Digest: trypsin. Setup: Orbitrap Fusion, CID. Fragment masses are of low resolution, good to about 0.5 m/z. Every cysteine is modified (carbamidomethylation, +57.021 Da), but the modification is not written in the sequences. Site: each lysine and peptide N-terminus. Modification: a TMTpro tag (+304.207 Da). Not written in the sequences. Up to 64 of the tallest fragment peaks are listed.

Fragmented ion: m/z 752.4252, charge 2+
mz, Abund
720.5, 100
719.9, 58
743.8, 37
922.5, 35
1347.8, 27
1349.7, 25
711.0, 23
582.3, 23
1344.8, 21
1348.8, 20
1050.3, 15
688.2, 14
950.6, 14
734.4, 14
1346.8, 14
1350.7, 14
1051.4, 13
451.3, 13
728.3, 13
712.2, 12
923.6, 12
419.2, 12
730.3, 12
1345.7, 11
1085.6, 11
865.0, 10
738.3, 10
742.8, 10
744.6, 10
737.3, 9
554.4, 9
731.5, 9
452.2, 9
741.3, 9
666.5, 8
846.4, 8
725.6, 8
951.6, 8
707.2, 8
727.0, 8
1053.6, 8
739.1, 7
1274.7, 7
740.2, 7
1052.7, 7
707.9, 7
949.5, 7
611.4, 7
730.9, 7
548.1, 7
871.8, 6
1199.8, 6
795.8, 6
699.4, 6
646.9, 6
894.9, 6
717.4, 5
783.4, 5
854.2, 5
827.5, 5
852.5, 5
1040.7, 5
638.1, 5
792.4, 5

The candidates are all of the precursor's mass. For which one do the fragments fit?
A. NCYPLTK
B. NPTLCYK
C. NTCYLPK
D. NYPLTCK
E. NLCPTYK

D
Matching the b and y ions to the spectrum gives 5 for A, 5 for B, 5 for C, 9 for D and 4 for E.

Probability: 0.95
Labelled peaks: y1+ = 451.3, y2+ = 611.4, y5+ = 922.5, y6+ = 1085.6, b1+ = 419.2, b2+ = 582.3, b4+ = 792.4, b6+ = 1053.6, a2+ = 554.4, precursor-H2O++ = 743.8, y5+ 13C = 923.6